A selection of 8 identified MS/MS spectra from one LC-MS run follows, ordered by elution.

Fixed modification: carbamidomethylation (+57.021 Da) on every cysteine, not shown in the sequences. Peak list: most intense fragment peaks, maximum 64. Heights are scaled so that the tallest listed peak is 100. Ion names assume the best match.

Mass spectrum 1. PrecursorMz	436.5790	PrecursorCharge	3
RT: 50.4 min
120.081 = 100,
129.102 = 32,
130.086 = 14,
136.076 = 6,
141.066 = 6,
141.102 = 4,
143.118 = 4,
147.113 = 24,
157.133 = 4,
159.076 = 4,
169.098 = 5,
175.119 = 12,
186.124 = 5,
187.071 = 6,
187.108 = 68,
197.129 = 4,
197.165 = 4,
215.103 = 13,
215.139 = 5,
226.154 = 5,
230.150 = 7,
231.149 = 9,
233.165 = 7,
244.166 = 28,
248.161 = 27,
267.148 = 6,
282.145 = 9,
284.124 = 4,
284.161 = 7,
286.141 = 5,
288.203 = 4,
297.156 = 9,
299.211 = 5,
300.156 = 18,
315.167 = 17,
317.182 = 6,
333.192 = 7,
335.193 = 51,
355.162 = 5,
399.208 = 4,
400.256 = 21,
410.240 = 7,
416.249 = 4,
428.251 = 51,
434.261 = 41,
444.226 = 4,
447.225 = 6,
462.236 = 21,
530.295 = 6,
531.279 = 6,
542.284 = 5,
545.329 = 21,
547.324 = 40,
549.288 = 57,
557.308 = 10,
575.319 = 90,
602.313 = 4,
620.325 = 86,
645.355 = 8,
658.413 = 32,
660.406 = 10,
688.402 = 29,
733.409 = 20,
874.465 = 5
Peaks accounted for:
ion	m/z
y1+	147.113
y2+	248.161
y3+	335.193
y4+	434.261
y5+	549.288
y6+	620.325
y7+	733.409
b2+	186.124
b3+	315.167
b4+	428.251
b5+	575.319
b6+	688.402
b8+	874.465
y1-H2O+	129.102
y1-NH3+	130.086
y2-H2O+	230.150
y3-H2O+	317.182
y4-H2O+	416.249
y5-H2O+	531.279
y6-H2O+	602.313
b2-NH3+	169.098
b3-H2O+	297.156
b4-H2O+	410.240
b5-H2O+	557.308
a4+	400.256
a5+	547.324
a6+	660.406
internal-GE-CO	159.076
internal-GE	187.071
internal-VS	187.108
internal-DV	215.103
internal-GEI-H2O	282.145
internal-ADV	286.141
internal-GEI	300.156
internal-GEIF	447.225
imm. F	120.081
Candidate peptides: {"KGEIFLADVSTK": 0.99}
Elemental formula: C59H98N14O19
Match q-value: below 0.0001
From protein: Uncharacterized protein (KIW84_043896, A0A9D4XIS5)
Order not shown by the fragments: K1-G2

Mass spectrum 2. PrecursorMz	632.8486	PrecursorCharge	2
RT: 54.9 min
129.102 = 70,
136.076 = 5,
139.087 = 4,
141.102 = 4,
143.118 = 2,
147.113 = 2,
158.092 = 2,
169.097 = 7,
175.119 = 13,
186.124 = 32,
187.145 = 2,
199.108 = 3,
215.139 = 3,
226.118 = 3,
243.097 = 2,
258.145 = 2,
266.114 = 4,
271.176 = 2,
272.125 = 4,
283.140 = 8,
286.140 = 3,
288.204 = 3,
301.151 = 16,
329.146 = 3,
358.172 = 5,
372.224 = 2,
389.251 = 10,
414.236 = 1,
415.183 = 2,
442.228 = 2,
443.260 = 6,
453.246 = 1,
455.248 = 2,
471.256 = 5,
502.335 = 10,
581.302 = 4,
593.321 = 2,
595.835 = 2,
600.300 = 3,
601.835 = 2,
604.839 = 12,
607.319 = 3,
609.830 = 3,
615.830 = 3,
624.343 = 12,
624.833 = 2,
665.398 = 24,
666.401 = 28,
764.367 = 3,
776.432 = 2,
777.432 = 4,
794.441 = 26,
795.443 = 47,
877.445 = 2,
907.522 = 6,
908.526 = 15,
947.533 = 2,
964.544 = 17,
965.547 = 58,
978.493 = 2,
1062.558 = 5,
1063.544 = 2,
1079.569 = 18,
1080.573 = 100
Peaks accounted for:
ion	m/z
y1+	175.119
y2+	288.204
y3+	389.251
y4+	502.335
y5+	665.398
y6+	794.441
y7+	907.522
y8+	964.544
y9+	1079.569
b2+	186.124
b3+	301.151
b4+	358.172
b5+	471.256
b6+	600.300
y1-NH3+	158.092
y2-NH3+	271.176
y3-NH3+	372.224
y6-H2O+	776.432
b2-NH3+	169.097
b3-H2O+	283.140
b5-H2O+	453.246
a5+	443.260
internal-DGL	286.140
internal-KDGL	414.236
internal-DGLE	415.183
imm. Y	136.076
Candidate peptides: {"GKDGLEYITLR": 0.99}
Elemental formula: C56H93N15O18
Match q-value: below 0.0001
From protein: 20 kDa chaperonin, chloroplastic (KIW84_013778, A0A9D5GY82)
Order not shown by the fragments: G1-K2

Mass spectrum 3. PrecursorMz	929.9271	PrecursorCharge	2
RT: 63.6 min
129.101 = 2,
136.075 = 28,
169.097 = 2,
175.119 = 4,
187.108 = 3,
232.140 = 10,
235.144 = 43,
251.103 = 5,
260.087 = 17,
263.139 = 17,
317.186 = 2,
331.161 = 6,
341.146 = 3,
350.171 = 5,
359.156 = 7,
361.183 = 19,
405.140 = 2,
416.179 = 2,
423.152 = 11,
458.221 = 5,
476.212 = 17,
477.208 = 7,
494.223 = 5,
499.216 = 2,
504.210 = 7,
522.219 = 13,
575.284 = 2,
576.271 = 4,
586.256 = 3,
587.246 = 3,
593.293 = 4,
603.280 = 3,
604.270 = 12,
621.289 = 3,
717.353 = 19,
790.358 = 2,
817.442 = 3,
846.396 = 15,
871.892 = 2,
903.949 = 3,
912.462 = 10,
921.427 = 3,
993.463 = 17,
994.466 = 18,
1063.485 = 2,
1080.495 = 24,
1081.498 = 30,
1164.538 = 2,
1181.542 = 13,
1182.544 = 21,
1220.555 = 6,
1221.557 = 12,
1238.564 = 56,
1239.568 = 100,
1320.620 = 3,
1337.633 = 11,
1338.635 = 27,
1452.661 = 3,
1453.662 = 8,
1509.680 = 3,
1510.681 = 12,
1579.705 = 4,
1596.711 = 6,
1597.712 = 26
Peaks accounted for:
ion	m/z
y1+	175.119
y2+	232.140
y3+	361.183
y4+	476.212
y5+	604.270
y6+	717.353
y7+	846.396
y8+	993.463
y9+	1080.495
y10+	1181.542
y11+	1238.564
y12+	1337.633
y13+	1452.661
y14+	1509.680
y15+	1596.711
b2+	263.139
b3+	350.171
b5+	522.219
b6+	621.289
y5-H2O+	586.256
y5-NH3+	587.246
y11-H2O+	1220.555
b5-H2O+	504.210
b6-H2O+	603.280
a2+	235.144
a5+	494.223
a6+	593.293
internal-YS	251.103
internal-SGD	260.087
internal-SGDV	359.156
internal-YSGD	423.152
imm. Y	136.075
y8+ 13C	994.466
y9+ 13C	1081.498
Candidate peptides: {"VYSGDVGTSFELQDEGR": 0.99}
Elemental formula: C79H119N21O31
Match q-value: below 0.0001
From protein: Zinc protease PQQL-like (KIW84_070554, A0A9D4VG01)
Order not shown by the fragments: V1-Y2

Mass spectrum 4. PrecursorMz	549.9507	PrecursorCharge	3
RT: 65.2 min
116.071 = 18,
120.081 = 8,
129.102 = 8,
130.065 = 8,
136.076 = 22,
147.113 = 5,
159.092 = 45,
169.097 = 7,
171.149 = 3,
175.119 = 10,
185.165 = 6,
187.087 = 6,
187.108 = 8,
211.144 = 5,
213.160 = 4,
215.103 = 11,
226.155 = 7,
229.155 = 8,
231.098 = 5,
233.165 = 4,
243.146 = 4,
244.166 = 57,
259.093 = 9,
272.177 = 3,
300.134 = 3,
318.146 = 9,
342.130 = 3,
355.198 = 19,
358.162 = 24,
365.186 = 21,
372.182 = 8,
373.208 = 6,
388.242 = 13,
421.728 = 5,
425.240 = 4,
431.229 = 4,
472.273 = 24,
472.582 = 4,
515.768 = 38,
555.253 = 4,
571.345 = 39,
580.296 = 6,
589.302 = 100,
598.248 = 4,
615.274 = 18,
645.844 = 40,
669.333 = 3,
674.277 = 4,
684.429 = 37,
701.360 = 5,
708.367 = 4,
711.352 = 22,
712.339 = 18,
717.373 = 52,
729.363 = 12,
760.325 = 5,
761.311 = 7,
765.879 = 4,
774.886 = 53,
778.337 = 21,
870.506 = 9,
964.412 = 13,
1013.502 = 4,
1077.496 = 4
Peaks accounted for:
ion	m/z
y1+	147.113
y2+	244.166
y3+	373.208
y3++	187.108
y4+	472.273
y5+	571.345
y6+	684.429
y7+	870.506
b2+	243.146
b5+	615.274
b6+	778.337
b7+	964.412
b8+	1077.496
y1-H2O+	129.102
y2-H2O+	226.155
y3-H2O+	355.198
b5-NH3+	598.248
b6-H2O+	760.325
b6-NH3+	761.311
internal-VVEP	425.240
imm. Y	136.076
imm. W	159.092
Candidate peptides: {"NKEQDYWLVVEPK": 0.99}
Elemental formula: C76H114N18O23
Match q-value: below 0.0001
From protein: Uncharacterized protein (KIW84_054176, A0A9D5AHZ8)
Order not shown by the fragments: N1-K2, E3-D5

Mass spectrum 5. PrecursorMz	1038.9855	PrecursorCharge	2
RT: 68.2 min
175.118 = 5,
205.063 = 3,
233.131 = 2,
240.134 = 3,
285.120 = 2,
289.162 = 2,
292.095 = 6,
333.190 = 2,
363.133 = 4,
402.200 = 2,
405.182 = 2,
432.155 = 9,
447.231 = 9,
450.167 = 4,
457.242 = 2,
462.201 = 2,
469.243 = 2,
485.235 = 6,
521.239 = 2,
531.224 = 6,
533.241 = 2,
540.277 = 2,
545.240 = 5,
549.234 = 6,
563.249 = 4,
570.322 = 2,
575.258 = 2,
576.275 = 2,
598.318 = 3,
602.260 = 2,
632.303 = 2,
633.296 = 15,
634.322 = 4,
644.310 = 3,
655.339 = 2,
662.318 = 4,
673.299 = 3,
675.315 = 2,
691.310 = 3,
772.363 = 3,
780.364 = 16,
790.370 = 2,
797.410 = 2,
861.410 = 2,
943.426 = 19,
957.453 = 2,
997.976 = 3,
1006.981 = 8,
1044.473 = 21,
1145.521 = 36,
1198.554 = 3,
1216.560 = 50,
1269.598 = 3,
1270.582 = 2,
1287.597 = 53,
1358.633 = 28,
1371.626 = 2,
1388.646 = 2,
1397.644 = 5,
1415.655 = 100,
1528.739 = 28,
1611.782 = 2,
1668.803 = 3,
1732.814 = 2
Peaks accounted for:
ion	m/z
y1+	175.118
y3+	333.190
y4+	447.231
y5+	576.275
y6+	633.296
y7+	780.364
y8+	943.426
y9+	1044.473
y10+	1145.521
y11+	1216.560
y12+	1287.597
y13+	1358.633
y14+	1415.655
y15+	1528.739
b5+	402.200
b6+	549.234
b7+	662.318
b9+	790.370
b10+	861.410
y11-H2O+	1198.554
y12-H2O+	1269.598
y14-H2O+	1397.644
y16-CH4SO+	1611.782
y17-CH4SO+	1668.803
b3-H2O+	240.134
b6-CH4SO+	485.235
b6-H2O+	531.224
b7-CH4SO+	598.318
b8-CH4SO+	655.339
b9-H2O+	772.363
b10-CH4SO+	797.410
a6+	521.239
a7+	634.322
precursor-CH4SO++	1006.981
internal-GM(+15.99)	205.063
internal-SGM(+15.99)	292.095
internal-ASGM(+15.99)	363.133
internal-SGM(+15.99)I	405.182
Candidate peptides: {"VSASGM(+15.99)IGAAATTYFGENSAR": 0.99}
Elemental formula: C87H137N25O32S
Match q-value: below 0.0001
From protein: Protein TRIGALACTOSYLDIACYLGLYCEROL 4, chloroplastic (KIW84_014172, A0A9D5BMH1)
Order not shown by the fragments: V1-G5, S19-A20

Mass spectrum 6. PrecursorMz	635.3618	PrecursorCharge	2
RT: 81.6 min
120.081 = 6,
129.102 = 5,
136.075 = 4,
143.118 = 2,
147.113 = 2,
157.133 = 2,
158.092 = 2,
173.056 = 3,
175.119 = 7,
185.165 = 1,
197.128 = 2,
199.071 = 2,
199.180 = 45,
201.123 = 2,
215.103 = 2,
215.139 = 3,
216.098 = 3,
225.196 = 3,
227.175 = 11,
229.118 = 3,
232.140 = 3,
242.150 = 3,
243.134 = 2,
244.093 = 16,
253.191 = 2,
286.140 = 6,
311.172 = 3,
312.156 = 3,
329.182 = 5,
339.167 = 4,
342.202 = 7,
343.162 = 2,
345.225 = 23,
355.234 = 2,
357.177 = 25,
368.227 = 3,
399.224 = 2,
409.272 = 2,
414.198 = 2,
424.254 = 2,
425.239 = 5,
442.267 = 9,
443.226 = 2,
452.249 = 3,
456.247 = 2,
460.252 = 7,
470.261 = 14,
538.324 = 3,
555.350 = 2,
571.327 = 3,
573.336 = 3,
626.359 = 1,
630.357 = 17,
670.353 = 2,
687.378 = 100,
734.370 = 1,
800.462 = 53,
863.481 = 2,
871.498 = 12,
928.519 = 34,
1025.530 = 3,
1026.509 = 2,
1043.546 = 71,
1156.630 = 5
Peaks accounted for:
ion	m/z
y1+	175.119
y2+	232.140
y3+	345.225
y4+	460.252
y5+	573.336
y6+	630.357
y7+	687.378
y8+	800.462
y9+	871.498
y10+	928.519
y11+	1043.546
y12+	1156.630
b2+	227.175
b3+	342.202
b4+	399.224
b5+	470.261
y1-NH3+	158.092
y4-NH3+	443.226
y7-NH3+	670.353
y10-NH3++	456.247
y11-H2O+	1025.530
b5-H2O+	452.249
a2+	199.180
a5+	442.267
precursor-H2O++	626.359
internal-DG	173.056
internal-LD-CO	201.123
internal-LD	229.118
internal-GAI	242.150
internal-DGA	244.093
internal-LDG	286.140
internal-GGID	343.162
internal-LDGA	357.177
Candidate peptides: {"LLDGAIGGIDLGR": 0.99}
Elemental formula: C55H96N16O18
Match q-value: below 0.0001
From protein: Translocation and assembly module TamB C-terminal domain-containing protein (KIW84_060839, A0A9D4W2I9)
Order not shown by the fragments: none

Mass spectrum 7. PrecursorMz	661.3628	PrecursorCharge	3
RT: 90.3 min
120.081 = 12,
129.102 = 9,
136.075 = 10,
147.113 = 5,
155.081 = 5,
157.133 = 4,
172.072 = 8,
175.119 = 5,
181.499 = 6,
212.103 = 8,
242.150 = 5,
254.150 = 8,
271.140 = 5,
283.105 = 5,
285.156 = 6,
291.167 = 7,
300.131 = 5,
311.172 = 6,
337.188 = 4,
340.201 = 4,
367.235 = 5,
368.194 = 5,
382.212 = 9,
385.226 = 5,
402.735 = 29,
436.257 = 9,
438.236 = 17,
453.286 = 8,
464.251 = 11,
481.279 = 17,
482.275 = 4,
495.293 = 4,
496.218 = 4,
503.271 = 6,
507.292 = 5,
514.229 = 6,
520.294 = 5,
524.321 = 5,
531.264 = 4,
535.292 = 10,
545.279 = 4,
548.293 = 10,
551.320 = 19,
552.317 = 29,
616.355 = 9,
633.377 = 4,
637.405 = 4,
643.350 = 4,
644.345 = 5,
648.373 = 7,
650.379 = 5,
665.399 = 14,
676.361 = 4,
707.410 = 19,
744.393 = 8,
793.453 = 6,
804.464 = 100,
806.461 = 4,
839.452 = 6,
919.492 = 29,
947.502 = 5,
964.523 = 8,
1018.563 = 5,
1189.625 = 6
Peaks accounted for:
ion	m/z
y1+	147.113
y3+	291.167
y4+	438.236
y5+	551.320
y7+	707.410
y8+	804.464
y8++	402.735
y9+	919.492
y10+	1018.563
y12+	1189.625
b4+	382.212
b5+	481.279
b6+	552.317
b7+	665.399
b8+	793.453
b10+	964.523
y1-H2O+	129.102
b5-NH3+	464.251
b6-NH3+	535.292
b7-NH3+	648.373
b10-NH3+	947.502
a5+	453.286
a6+	524.321
a7+	637.405
internal-GP	155.081
internal-GN	172.072
internal-PN	212.103
internal-IQ	242.150
internal-PGV	254.150
internal-GNV	271.140
internal-NVA	285.156
internal-QGN	300.131
internal-PNV	311.172
internal-PGVL	367.235
internal-GPNV	368.194
internal-PNVAI	495.293
imm. F	120.081
Candidate peptides: {"LGPNVAIQGNVDPGVLFGSK": 0.99}
Elemental formula: C89H144N24O27
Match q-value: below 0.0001
From protein: Uroporphyrinogen decarboxylase (KIW84_053866, A0A9D4WWA2)
Order not shown by the fragments: L1-N4, G9-N10, G14-V15, G18-S19

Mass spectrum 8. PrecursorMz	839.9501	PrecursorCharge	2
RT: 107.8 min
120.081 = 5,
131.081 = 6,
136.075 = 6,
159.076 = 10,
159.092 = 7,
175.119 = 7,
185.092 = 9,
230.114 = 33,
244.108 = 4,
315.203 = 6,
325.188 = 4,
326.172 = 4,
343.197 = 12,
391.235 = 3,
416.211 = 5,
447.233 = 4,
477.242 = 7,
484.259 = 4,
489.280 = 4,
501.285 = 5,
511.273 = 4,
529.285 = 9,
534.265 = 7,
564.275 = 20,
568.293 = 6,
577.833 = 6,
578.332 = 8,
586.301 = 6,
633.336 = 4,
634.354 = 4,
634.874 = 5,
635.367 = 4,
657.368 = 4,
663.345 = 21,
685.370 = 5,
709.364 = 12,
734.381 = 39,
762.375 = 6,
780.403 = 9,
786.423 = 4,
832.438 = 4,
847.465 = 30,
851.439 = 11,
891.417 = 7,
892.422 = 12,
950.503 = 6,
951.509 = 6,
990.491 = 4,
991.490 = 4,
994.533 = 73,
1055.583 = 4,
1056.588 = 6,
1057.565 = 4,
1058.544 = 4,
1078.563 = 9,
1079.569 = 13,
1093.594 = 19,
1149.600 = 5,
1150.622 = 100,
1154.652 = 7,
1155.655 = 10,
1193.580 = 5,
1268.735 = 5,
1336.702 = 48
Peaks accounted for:
ion	m/z
y1+	175.119
y4+	477.242
y5+	564.275
y6+	663.345
y7+	734.381
y8+	847.465
y9+	994.533
y10+	1093.594
y11+	1150.622
y12+	1336.702
b2+	159.076
b3+	230.114
b4+	343.197
b6+	586.301
b7+	685.370
b8+	832.438
b4-H2O+	325.188
b6-H2O+	568.293
a2+	131.081
a4+	315.203
internal-WG	244.108
imm. F	120.081
imm. W	159.092
Candidate peptides: {"SAALWGVFLAVSSNTR": 0.99}
Elemental formula: C76H119N21O22
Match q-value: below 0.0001
From protein: Protein RETICULATA, chloroplastic (KIW84_034296, A0A9D4Y2F9)
Order not shown by the fragments: S1-A2, S13-T15
Apparently also in the isolation window: LSSPARLATSAVIVAGAVAAGYGLGSR, charge 3, m/z 839.14; its peaks: y5+ 489.280, y7+ 709.364, y8+ 780.403, y9+ 851.439, y10+ 950.503, b11+ 1055.583, y12+ 1078.563, y13+ 1149.600, b12+ 1154.652

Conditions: Species: Lathyrus oleraceus. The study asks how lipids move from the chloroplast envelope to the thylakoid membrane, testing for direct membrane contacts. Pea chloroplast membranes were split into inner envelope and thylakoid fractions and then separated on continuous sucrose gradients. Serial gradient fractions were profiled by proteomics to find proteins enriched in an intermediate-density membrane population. The sample was digested using trypsin. Run on Orbitrap Eclipse.